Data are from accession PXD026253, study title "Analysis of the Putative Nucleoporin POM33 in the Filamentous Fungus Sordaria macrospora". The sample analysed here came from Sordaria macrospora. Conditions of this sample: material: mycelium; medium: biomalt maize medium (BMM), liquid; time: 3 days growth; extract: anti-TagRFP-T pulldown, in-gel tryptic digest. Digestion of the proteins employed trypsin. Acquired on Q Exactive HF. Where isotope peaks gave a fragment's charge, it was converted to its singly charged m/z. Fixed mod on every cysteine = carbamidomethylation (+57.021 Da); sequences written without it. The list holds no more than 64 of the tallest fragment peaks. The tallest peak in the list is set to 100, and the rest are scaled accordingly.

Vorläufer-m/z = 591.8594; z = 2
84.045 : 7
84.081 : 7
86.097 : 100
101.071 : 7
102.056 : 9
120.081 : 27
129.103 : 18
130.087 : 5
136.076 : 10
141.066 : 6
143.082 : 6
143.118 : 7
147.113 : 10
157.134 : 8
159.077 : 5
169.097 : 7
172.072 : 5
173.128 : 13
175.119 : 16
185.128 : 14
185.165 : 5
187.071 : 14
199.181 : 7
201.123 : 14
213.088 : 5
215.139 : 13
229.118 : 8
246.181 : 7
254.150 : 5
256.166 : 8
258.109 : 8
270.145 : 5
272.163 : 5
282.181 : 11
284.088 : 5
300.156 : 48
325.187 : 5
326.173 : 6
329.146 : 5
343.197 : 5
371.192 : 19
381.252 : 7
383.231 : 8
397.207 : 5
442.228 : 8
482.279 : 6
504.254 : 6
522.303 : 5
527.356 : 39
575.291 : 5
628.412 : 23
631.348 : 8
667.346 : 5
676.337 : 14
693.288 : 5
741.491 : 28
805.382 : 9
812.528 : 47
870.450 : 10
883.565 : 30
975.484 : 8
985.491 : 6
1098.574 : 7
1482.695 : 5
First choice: ADLAALTPAIVK
Assignment confidence: 0.99
Modifications: none
Theoretical neutral mass: 1181.7020 Da
Matched intensity: 67%
Observed mass: 1181.704 Da
Order not shown by the fragments: A1-D2, P8-I10
Ions assigned: 84.081 [imm K-NH3] | 86.097 [imm L/I] | 129.103 [y1-H2O+] | 130.087 [y1-NH3+] | 143.082 [int(AA)] | 147.113 [y1+] | 157.134 [int(LA-CO)] | 159.077 [a2+] | 169.097 [int(PA)] | 185.128 [int(LA)] | 187.071 [b2+] | 201.123 [int(DL-CO)] | 215.139 [int(LT)] | 229.118 [int(DL)] | 246.181 [y2+] | 256.166 [int(LAA)] | 270.145 [int(TPA)] | 272.163 [a3+] | 282.181 [int(PAI)] | 300.156 [b3+] | 343.197 [a4+] | 371.192 [b4+] | 381.252 [int(PAIV)] | 383.231 [int(ALTP)] | 442.228 [b5+] | 527.356 [y5+] | 628.412 [y6+] | 741.491 [y7+] | 812.528 [y8+] | 883.565 [y9+]